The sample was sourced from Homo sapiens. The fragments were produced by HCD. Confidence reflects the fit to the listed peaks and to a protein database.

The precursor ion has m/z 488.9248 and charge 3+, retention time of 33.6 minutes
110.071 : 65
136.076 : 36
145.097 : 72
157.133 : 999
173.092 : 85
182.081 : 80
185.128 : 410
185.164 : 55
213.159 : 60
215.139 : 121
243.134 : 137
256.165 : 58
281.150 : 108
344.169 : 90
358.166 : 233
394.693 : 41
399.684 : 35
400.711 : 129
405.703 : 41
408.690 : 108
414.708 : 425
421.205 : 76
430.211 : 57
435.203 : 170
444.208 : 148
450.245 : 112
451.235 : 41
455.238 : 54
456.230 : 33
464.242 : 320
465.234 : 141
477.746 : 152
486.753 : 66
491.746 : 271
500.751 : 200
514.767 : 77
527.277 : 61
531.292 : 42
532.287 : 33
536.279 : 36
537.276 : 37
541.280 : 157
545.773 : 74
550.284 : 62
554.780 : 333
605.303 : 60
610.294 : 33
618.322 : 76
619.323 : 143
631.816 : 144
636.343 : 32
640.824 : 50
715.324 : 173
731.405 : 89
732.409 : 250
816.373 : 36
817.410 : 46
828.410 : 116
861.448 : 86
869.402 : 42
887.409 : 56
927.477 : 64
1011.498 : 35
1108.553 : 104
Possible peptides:
1. ALATPGHTQGHLVY | 99%
Mods: none
Backbone bonds with an ion: 8 of 13
Source protein: Probable thioesterase PNKD (PNKD, Q8N490)
Protein positions: 223-236
Matched peaks: {"y(1)": 182.081, "y(2)": 281.150, "y(4)": 531.292, "y(8)^2+": 477.746, "y(9)": 1011.498, "y(10)": 1108.553, "y(10)^2+": 554.780, "y(11)^2+": 605.303, "y(12)^2+": 640.824, "b(2)": 185.128, "b(3)": 256.165, "y(10)-H2O^2+": 545.773, "y(12)-H2O^2+": 631.816, "a(2)": 157.133, "imm(H)": 110.071, "imm(Y)": 136.076}